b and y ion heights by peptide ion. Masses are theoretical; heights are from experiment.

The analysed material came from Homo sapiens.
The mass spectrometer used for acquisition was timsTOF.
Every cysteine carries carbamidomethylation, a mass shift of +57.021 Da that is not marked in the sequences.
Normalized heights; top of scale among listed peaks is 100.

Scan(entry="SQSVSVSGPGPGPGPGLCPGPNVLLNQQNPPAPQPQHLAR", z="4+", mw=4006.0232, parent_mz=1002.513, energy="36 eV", msms={303.130: (80, "b3+"), 402.198: (88, "b4+"), 489.230: (63, "b5+"), 588.299: (59, "b6+"), 675.331: (22, "b7+"), 1017.559: (100, "y9+"), 1040.501: (87, "b12+"), 1116.603: (65, "y20++"), 1193.641: (98, "y22++"), 1273.656: (48, "y23++")})

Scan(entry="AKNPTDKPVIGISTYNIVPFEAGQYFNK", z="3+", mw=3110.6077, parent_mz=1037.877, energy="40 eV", msms={408.224: (41, "y3+"), 600.788: (53, "y10++"), 627.310: (36, "b6+"), 650.322: (38, "y11++"), 661.377: (31, "b13++"), 699.346: (26, "y5+"), 711.901: (33, "b14++"), 756.367: (29, "y6+"), 793.433: (44, "b15++"), 827.405: (36, "y7+"), 850.454: (26, "b16++"), 895.941: (26, "y15++"), 906.996: (100, "b17++"), 939.457: (49, "y16++"), 956.531: (24, "b18++"), 1024.510: (48, "y18++"), 1064.610: (16, "b10+"), 1200.568: (42, "y10+"), 1207.142: (47, "b23++"), 1299.637: (20, "y11+"), 1300.673: (34, "y23++")})

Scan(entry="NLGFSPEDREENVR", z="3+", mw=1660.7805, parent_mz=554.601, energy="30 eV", msms={401.712: (76, "y6++"), 459.225: (32, "y7++"), 517.273: (30, "y4+"), 572.273: (31, "y9++"), 615.789: (40, "y10++"), 616.309: (27, "b6+"), 646.315: (15, "y5+"), 689.323: (30, "y11++"), 717.834: (100, "y12++"), 774.376: (16, "y13++"), 860.378: (21, "b8+")})

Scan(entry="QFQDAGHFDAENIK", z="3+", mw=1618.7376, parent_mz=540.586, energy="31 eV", msms={404.193: (31, "b3+"), 515.751: (42, "y9++"), 551.270: (52, "y10++"), 608.783: (100, "y11++"), 672.813: (46, "y12++"), 689.346: (39, "y6+"), 746.347: (19, "y13++"), 836.415: (19, "y7+"), 973.474: (33, "y8+"), 1101.532: (42, "y10+"), 1216.559: (39, "y11+")})

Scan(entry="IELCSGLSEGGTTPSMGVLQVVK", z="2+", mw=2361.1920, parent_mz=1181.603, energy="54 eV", msms={243.134: (53, "b2+"), 246.181: (100, "y2+"), 356.218: (100, "b3+"), 473.308: (71, "y4+"), 586.392: (73, "y5+"), 603.281: (63, "b5+"), 660.302: (94, "b6+"), 685.461: (42, "y6+"), 742.482: (48, "y7+"), 773.386: (48, "b7+"), 860.418: (54, "b8+"), 960.555: (77, "y9+"), 989.461: (43, "b9+"), 1057.607: (66, "y10+"), 1103.504: (38, "b11+"), 1158.655: (21, "y11+"), 1204.551: (45, "b12+"), 1373.746: (35, "y14+"), 1589.820: (37, "y16+")})

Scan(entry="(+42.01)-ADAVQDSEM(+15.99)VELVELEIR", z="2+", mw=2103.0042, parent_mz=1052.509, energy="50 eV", msms={288.203: (75, "y2+"), 417.246: (77, "y3+"), 530.330: (100, "y4+"), 659.372: (69, "y5+"), 758.441: (52, "y6+"), 871.525: (19, "y7+"), 1000.567: (58, "y8+"), 1099.636: (38, "y9+")})

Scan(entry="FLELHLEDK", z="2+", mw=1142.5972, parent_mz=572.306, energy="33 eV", msms={261.160: (87, "b2+"), 390.202: (26, "b3+"), 504.266: (75, "y4+"), 640.345: (76, "b5+"), 641.325: (100, "y5+"), 754.409: (62, "y6+"), 883.452: (100, "y7+"), 996.536: (47, "y8+"), 997.499: (87, "b8+")})

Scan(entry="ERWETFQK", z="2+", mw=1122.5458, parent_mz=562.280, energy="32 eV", msms={286.151: (40, "b2+"), 422.240: (31, "y3+"), 472.230: (27, "b3+"), 523.287: (21, "y4+"), 601.273: (23, "b4+"), 702.321: (100, "b5+"), 849.389: (38, "b6+"), 977.448: (41, "b7+")})

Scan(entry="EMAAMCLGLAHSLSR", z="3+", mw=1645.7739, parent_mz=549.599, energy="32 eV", msms={261.090: (55, "b2+"), 335.685: (88, "y6++"), 375.235: (22, "y3+"), 392.227: (40, "y7++"), 420.738: (61, "y8++"), 462.267: (43, "y4+"), 477.280: (82, "y9++"), 557.295: (72, "y10++"), 599.326: (77, "y5+"), 622.816: (74, "y11++"), 670.363: (100, "y6+"), 693.853: (96, "y13++"), 783.447: (56, "y7+"), 840.469: (54, "y8+"), 953.553: (100, "y9+"), 1113.583: (16, "y10+")})

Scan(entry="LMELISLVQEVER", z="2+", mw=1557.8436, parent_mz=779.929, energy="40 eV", msms={304.162: (100, "y2+"), 487.258: (97, "b4+"), 532.273: (50, "y4+"), 660.331: (59, "y5+"), 759.400: (50, "y6+"), 800.459: (56, "b7+"), 872.484: (63, "y7+"), 1027.586: (57, "b9+")})

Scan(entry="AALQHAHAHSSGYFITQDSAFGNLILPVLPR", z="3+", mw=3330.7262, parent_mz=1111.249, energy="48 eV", msms={385.256: (53, "y3+"), 512.757: (26, "b10++"), 581.377: (89, "y5+"), 666.316: (72, "b13++"), 694.461: (38, "y6+"), 729.379: (47, "b7+"), 739.850: (61, "b14++"), 796.392: (29, "b15++"), 807.545: (41, "y7+"), 937.475: (41, "b9+"), 1011.974: (25, "b19++"), 1034.672: (53, "y9+"), 1047.493: (100, "b20++"), 1091.693: (47, "y10+"), 1121.027: (71, "b21++"), 1168.561: (19, "b12+"), 1206.559: (37, "b23++"), 1238.762: (18, "y11+"), 1376.186: (55, "b26++"), 1474.762: (80, "y27++")})

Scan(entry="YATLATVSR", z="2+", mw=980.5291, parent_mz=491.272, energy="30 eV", msms={235.108: (11, "b2+"), 336.155: (15, "b3+"), 361.219: (11, "y3+"), 462.267: (36, "y4+"), 533.304: (100, "y5+"), 646.388: (30, "y6+"), 747.436: (73, "y7+"), 818.473: (20, "y8+")})

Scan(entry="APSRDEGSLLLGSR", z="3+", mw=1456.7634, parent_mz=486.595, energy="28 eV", msms={319.172: (30, "y3+"), 357.164: (48, "b7++"), 432.257: (100, "y4+"), 545.341: (61, "y5+"), 658.425: (35, "y6+"), 693.870: (87, "y13++"), 713.321: (27, "b7+"), 800.353: (41, "b8+"), 913.437: (50, "b9+")})